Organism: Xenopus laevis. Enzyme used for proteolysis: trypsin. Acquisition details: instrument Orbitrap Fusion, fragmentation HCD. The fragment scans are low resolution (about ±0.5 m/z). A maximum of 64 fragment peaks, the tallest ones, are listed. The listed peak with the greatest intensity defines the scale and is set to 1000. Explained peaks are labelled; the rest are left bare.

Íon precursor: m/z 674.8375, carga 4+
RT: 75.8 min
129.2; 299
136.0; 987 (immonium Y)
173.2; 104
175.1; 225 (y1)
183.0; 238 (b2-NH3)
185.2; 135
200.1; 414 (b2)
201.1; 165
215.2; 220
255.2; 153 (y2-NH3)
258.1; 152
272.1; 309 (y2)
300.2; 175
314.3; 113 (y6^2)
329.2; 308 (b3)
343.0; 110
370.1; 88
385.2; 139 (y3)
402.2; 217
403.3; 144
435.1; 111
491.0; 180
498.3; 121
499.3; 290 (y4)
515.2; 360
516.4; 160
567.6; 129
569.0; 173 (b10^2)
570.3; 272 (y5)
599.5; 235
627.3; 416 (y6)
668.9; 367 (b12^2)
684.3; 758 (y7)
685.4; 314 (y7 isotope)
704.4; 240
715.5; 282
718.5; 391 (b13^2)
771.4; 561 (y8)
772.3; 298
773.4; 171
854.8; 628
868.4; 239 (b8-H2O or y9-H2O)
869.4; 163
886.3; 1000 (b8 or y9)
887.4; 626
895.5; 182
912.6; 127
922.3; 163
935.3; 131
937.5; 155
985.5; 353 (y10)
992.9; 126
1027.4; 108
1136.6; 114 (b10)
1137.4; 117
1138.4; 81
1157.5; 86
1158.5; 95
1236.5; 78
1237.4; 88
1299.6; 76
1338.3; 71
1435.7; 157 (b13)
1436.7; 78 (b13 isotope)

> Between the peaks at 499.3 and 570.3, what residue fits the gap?
The step is 71.0; alanine (A) has residue mass 71.0 and matches it.

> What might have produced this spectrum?
AQEIAMQNHLPCVYLVDSGGANLPR (very strong)

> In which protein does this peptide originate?
Methylcrotonoyl-CoA carboxylase beta chain, mitochondrial (mccc2.S, A2VD97), residues 155 to 179; it is shared, with other genes numbering 3.

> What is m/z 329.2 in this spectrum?
The signal at m/z 329.2 is annotated b3: the first 3 residues (AQE), charge 1+.

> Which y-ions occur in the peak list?
y1, y2, y3, y4, y5, y6, y7, y8 and y10.

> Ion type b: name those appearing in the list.
b2, b3, b10, b12 and b13.